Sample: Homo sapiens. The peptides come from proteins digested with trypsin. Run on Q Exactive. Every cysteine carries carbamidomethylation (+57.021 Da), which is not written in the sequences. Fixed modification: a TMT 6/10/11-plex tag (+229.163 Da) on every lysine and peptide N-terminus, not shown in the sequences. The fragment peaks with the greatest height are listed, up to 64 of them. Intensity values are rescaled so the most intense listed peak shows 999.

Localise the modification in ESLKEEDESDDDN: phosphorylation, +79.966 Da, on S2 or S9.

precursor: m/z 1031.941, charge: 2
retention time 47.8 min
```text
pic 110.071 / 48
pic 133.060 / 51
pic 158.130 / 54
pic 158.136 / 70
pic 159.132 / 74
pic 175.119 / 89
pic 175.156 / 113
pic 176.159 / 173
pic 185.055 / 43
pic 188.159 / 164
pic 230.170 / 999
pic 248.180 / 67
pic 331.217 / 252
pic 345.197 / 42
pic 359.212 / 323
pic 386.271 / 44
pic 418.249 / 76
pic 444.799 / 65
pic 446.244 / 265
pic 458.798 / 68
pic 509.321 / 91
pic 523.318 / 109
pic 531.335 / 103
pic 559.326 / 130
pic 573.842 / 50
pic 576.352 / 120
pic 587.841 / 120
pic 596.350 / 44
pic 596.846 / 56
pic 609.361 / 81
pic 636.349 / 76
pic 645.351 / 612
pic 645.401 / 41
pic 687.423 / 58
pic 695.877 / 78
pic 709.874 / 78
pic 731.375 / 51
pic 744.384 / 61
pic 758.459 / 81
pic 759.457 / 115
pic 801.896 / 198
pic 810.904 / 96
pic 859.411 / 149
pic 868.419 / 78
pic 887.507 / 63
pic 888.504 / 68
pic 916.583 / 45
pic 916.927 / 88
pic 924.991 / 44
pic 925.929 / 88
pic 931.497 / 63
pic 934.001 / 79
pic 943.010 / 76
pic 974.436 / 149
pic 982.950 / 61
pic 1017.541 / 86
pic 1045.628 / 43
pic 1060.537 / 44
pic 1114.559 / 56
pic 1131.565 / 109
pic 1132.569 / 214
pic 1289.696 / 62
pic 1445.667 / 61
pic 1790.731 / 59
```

It is on S9, making the peptide ESLKEEDES[Phospho]DDDN. Evidence: b2 at 446.244, b3 at 559.326 and b7^2 at 645.351. Fits S9. Does not fit S2.

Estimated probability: 0.99
Identified fragments: [(133.06, "y1"), (359.21, "b1"), (446.24, "b2"), (559.33, "b3"), (916.58, "b4"), (1045.63, "b5"), (587.84, "b6^2"), (1289.70, "b7"), (645.35, "b7^2"), (709.87, "b8^2"), (636.35, "b7-H2O^2"), (744.38, "b9-H3PO4^2"), (801.90, "b10-H3PO4^2"), (859.41, "b11-H3PO4^2"), (916.93, "b12-H3PO4^2"), (331.22, "a1"), (418.25, "a2"), (531.34, "a3"), (982.95, "parent-H3PO4^2"), (687.42, "int(SLKE)"), (731.38, "int(KEED)"), (230.17, "cleaved tag")]